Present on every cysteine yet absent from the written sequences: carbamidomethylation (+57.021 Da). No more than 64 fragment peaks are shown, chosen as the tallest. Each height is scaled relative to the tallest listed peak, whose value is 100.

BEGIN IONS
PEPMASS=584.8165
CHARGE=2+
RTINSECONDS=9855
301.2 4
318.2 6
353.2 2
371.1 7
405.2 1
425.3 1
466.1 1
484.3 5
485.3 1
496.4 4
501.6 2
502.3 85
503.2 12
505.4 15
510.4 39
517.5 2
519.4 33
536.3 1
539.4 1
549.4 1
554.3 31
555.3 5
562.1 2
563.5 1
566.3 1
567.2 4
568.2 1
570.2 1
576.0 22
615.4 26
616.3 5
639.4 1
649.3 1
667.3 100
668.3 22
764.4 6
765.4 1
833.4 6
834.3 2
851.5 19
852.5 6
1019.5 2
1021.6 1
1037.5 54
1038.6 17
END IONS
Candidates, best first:
1. VPDLELPSWL	confident
Modifications: none
Molecular formula: C56H85N11O16
Theoretical neutral mass: 1167.6176 Da
Bonds covered: 5 of 9
Neutral mass: 1167.618 Da
Cleavage: one end was not made by the enzyme
Order not shown by the fragments: V1-E5
Ions assigned: y2 at 318.2, y3 at 405.2, y4 at 502.3, y5 at 615.4, b5 at 554.3, b6 at 667.3, b7 at 764.4, b8 at 851.5, b9 at 1037.5, y2-17 at 301.2, y4-18 at 484.3, b8-18 at 833.4, parent-18^2+ at 576.0, y4-18 isotope at 485.3, y4 isotope at 503.2, b5 isotope at 555.3, y5 isotope at 616.3, b6 isotope at 668.3, b7 isotope at 765.4, b8-18 isotope at 834.3, b8 isotope at 852.5, b9 isotope at 1038.6

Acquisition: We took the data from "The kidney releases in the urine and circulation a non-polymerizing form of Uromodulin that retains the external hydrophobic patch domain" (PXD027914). The origin of the sample is Homo sapiens. The sample: method: Orbitrap Fusion Lumos, chymotrypsin digest, CID. Proteolytic enzyme: chymotrypsin. Acquired with CID fragmentation. Expect fragment mass errors of up to 0.5 m/z.